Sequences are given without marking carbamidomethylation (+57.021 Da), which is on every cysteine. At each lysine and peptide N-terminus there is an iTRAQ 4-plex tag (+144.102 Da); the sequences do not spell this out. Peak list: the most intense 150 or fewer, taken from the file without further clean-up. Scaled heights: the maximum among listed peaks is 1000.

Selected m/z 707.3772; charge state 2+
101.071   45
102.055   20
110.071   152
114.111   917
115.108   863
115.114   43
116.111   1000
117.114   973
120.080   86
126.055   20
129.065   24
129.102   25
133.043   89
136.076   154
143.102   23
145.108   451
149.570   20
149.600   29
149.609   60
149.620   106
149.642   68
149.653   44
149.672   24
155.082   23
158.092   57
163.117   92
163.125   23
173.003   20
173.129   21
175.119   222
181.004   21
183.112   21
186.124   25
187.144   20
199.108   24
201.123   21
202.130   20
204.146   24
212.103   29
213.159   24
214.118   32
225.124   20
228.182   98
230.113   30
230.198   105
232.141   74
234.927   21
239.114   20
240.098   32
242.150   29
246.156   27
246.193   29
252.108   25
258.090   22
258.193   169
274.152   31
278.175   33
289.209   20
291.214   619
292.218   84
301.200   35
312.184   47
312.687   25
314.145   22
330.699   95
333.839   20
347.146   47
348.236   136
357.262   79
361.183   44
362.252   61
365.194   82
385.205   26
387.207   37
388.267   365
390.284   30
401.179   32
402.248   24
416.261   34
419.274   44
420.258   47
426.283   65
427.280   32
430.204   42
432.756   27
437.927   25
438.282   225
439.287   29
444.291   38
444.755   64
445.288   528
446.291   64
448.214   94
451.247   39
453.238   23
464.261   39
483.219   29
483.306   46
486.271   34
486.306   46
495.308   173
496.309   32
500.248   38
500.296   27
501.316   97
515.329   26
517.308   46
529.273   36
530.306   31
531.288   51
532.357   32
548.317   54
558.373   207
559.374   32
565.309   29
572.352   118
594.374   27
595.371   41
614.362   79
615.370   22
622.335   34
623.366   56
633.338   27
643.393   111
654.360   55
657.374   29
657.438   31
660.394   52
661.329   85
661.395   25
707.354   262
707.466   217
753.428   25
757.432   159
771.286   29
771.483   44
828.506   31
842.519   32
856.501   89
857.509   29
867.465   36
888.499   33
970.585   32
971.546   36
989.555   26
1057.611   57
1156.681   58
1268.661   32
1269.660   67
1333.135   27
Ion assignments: 102.055 imm. E | 114.111 reporter ion | 115.108 reporter ion | 115.114 reporter ion | 116.111 reporter ion | 117.114 reporter ion | 120.080 imm. F | 145.108 intact tag | 204.146 a1 | 232.141 b1 | 291.214 y1 | 292.218 y1+i | 361.183 b2 | 430.204 b3-18 | 438.282 y2 | 439.287 y2+i | 448.214 b3 | 529.273 b4-18 | 654.360 y4 | 661.329 b5 | 753.428 y5 | 867.465 y6
Match: SESVNVTDFK [99%]
Molecular formula: C56[13C]6H100N14[15N]2O21; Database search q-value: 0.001; Taxon: Mus musculus; Residues whose order the peaks leave open: T7-D8

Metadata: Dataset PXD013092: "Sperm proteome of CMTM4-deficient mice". The sample was sourced from Mus musculus. Sample conditions: material: sperm; itraq mix: Cmtm4 knockout and wild type. The digest was prepared with trypsin. Data acquired on Q Exactive.